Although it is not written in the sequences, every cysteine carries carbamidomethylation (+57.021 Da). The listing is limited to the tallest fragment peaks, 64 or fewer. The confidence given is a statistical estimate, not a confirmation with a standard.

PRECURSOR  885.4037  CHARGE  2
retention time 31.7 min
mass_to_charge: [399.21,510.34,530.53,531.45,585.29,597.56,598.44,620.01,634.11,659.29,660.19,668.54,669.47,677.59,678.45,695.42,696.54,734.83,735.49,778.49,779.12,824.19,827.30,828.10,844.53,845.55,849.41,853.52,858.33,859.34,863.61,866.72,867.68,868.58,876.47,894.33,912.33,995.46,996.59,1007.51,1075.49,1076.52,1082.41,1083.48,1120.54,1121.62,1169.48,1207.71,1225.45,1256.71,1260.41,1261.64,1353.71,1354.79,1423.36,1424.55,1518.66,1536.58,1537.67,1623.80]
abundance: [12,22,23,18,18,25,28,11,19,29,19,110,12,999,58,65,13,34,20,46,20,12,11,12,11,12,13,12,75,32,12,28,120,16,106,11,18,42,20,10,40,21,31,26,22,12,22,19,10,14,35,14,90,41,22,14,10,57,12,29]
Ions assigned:
y4 510.34
y6 +GQ 695.42
y7 +Y 858.33
y8 +H 995.46
y9 +S 1082.41
y10 +S 1169.48
y12 +PS 1353.71
y12²⁺ 677.59
y13²⁺ +D 734.83
y14²⁺ +S 778.49
b10 1075.49
b12 +GQ 1260.41
b14 +YL 1536.58
b15 +S 1623.80
y12-H2O²⁺ 668.54
p-H2O²⁺ 876.47
y6 iso1 696.54
y7 iso1 859.34
y8 iso1 996.59
b10 iso1 1076.52
y9 iso1 1083.48
y12 iso1 1354.79
First choice: (+27.99)-SVSDPSSSHYGQYLSK
Assignment confidence: 0.90
Mods: formylation on the N-terminus; Chemical formula: C76H112N20O29; Theoretical neutral mass: 1768.7904 Da; Bonds covered: 11 of 15; Order not shown by the fragments: S1-V2, P5-S6, G11-Q12, Y13-L14

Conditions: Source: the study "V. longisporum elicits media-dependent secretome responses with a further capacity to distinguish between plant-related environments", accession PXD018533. The sample was obtained from Verticillium longisporum. Proteolytic enzyme: trypsin. The measurements used LTQ Orbitrap Velos as the mass spectrometer and CID for fragmentation. The fragment scans are low resolution (about ±0.5 m/z).